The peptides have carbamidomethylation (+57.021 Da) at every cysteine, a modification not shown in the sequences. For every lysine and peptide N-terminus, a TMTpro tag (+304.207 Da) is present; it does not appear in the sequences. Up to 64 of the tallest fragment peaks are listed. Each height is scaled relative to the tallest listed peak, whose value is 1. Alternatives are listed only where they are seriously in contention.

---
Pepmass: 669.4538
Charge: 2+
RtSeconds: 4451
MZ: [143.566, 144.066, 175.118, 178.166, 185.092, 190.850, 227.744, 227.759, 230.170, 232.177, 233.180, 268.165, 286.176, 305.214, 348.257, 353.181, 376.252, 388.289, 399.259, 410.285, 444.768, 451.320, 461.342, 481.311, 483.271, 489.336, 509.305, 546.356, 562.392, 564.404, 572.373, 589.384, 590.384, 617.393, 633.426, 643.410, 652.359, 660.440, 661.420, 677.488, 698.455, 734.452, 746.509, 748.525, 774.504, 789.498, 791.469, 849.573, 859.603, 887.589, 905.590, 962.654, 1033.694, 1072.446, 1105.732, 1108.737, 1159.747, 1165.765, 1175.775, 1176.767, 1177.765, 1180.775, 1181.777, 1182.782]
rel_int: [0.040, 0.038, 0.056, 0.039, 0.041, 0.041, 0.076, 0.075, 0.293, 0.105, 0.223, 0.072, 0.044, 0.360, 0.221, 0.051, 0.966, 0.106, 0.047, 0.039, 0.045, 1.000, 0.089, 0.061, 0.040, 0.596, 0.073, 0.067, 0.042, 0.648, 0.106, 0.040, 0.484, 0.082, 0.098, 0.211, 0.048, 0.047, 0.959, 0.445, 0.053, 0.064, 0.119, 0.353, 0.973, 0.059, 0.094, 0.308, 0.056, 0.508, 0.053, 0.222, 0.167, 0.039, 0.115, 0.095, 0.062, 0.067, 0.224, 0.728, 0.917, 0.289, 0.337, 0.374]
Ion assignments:
* 268.165 = int LTA-H2O
* 286.176 = int LTA
* 305.214 = whole tag
* 348.257 = a1
* 376.252 = b1
* 399.259 = int LTAL
* 451.320 = y1
* 461.342 = a2
* 489.336 = b2
* 562.392 = a3
* 564.404 = y2
* 572.373 = b3-H2O
* 590.384 = b3
* 633.426 = a4
* 643.410 = b4-H2O
* 661.420 = b4
* 677.488 = y3
* 746.509 = a5
* 748.525 = y4
* 774.504 = b5
* 849.573 = y5
* 887.589 = b6
* 962.654 = y6
Peptide: ALTALLK, 80% or ALTAILK, 20%

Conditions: Derived from Homo sapiens. Sample details: material: cells. The proteins were cleaved with trypsin. These are HCD spectra.